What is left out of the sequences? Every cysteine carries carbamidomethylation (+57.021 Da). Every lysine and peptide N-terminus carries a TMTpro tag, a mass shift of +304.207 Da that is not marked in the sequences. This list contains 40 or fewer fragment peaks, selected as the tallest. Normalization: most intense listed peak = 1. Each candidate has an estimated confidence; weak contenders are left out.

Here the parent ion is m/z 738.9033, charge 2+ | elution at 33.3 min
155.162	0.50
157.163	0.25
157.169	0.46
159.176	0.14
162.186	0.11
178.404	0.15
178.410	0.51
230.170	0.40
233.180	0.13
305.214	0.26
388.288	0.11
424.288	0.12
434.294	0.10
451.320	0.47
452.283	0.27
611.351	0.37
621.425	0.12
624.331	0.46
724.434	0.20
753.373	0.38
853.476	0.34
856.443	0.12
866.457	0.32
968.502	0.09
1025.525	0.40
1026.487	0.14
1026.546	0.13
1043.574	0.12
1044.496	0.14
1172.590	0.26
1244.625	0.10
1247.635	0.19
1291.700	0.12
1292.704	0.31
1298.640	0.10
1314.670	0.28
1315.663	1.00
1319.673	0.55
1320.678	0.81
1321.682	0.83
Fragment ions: 451.320 is y1 +K; 611.351 is y2 +C; 724.434 is y3 +L; 853.476 is y4 +E; 968.502 is y5 +D; 1025.525 is y6 +G; 452.283 is b1 +F; 624.331 is b3 +GD; 753.373 is b4 +E; 866.457 is b5 +L; 1026.487 is b6 +C; 434.294 is y1-NH3; 424.288 is a1; 305.214 is intact tag
Shortlist: {"FGDELCK": "near certain, 99%"}
Calculated mass: 1475.7939 Da | Backbone bonds with an ion: 6 of 6 | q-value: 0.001 | Organism: Bos taurus | Measured neutral mass: 1475.792 Da | Cleavage: one end was not made by the enzyme | Order taken from the database: none

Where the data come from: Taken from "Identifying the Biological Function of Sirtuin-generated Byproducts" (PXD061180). Sample source (organism): Homo sapiens. Recorded for this sample: strain: HCT116; material: cell lysate; extract: soluble fraction after 48-58 °C heat gradient; multiplexed treatments: water control, O-acetyl-ADP-ribose, ADP-ribose, nicotinamide, NAD, AMP (1 mM each). Proteolysis was carried out with trypsin. Spectra were acquired by HCD fragmentation; the instrument was Orbitrap Fusion Lumos.